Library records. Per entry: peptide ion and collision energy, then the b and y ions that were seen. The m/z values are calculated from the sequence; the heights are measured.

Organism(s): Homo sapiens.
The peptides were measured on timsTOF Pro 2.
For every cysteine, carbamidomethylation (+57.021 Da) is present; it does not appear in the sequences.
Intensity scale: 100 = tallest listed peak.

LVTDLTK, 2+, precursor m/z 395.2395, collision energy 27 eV
213.16 <5> [b2]
248.16 <12> [y2]
361.24 <7> [y3]
429.23 <8> [b4]
476.27 <14> [y4]
542.32 <5> [b5]
577.32 <100> [y5]
643.37 <4> [b6]
676.39 <15> [y6]

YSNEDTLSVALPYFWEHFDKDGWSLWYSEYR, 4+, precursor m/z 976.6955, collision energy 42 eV
359.16 <73> [y5^2+]
494.19 <63> [b4]
554.26 <43> [y4]
609.22 <54> [b5]
710.26 <45> [b6]
717.32 <28> [y5]
795.37 <50> [y12^2+]
823.35 <79> [b7]
903.40 <45> [y6]
926.42 <72> [y14^2+]
994.95 <30> [y15^2+]
1009.45 <29> [b9]
1016.48 <29> [y7]
1080.48 <44> [b10]
1103.52 <38> [y8]
1152.51 <38> [y17^2+]
1193.57 <35> [b11]
1222.07 <69> [b20^2+]
1226.05 <100> [y18^2+]
1308.09 <40> [b22^2+]
1346.62 <6> [y10]
1356.10 <79> [y20^2+]
1412.65 <56> [y21^2+]
1448.16 <41> [y22^2+]

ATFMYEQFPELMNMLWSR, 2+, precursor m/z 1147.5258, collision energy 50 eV
320.16 <35> [b3]
448.23 <94> [y3]
451.20 <24> [b4]
561.31 <60> [y4]
614.26 <40> [b5]
692.35 <9> [y5]
743.31 <56> [b6]
806.40 <58> [y6]
871.37 <61> [b7]
937.44 <49> [y7]
1018.43 <45> [b8]
1050.52 <18> [y8]
1179.56 <46> [y9]
1244.53 <26> [b10]
1276.62 <100> [y10]
1357.61 <20> [b11]
1423.69 <30> [y11]
1551.74 <29> [y12]
1680.79 <11> [y13]